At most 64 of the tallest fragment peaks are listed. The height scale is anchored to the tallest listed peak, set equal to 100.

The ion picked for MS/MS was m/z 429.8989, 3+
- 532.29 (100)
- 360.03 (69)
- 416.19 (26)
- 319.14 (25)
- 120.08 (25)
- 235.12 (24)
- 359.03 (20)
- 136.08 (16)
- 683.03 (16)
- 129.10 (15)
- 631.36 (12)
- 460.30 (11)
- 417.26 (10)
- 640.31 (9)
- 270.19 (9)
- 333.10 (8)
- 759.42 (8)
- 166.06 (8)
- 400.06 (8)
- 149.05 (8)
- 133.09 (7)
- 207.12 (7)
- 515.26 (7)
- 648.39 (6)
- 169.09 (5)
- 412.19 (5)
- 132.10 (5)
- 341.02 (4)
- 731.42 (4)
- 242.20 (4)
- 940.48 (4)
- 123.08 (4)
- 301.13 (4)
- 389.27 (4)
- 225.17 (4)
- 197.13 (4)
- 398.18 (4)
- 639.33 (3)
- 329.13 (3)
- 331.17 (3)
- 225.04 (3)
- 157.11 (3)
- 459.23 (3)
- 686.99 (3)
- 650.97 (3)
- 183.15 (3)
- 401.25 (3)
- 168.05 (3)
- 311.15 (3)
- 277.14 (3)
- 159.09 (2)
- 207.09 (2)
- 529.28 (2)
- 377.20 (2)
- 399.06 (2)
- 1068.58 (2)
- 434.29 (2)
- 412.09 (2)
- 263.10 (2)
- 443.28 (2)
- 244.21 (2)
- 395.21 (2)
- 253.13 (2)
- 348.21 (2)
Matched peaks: 120.08 (imm(F)), 136.08 (imm(Y)), 207.12 (internal PH-CO), 235.12 (internal PH), 242.20 (a2), 263.10 (internal FD), 270.19 (b2), 301.13 (y2-H2O), 319.14 (y2), 348.21 (internal LPH), 389.27 (a3), 398.18 (y3-H2O), 416.19 (y3), 417.26 (b3), 515.26 (b4-NH3), 529.28 (y4), 532.29 (b4), 631.36 (b5), 640.31 (y5-NH3), 731.42 (a6), 759.42 (b6)
Best candidate: RIFDVQLPHY
How sure: firm
Mods: none
Elemental formula: C61H90N16O15
Calculated monoisotopic mass: 1286.6772 Da
Bond coverage: 7 of 9
From protein: Prostacyclin synthase (PTGIS, Q16647)
Location: 106-115
Measured neutral mass: 1286.675 Da
Order not fixed by the main ion series: R1-I2, H9-Y10

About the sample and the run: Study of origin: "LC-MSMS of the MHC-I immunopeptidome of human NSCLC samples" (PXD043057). Source organism: Homo sapiens. Experimental condition: material: lung tumor tissue; clinical group: non-small cell lung carcinoma; extract: MHC class I immunoprecipitation (W6/32), eluted peptides. Digestion protocol: none (no protease). Data were collected on orbitrap.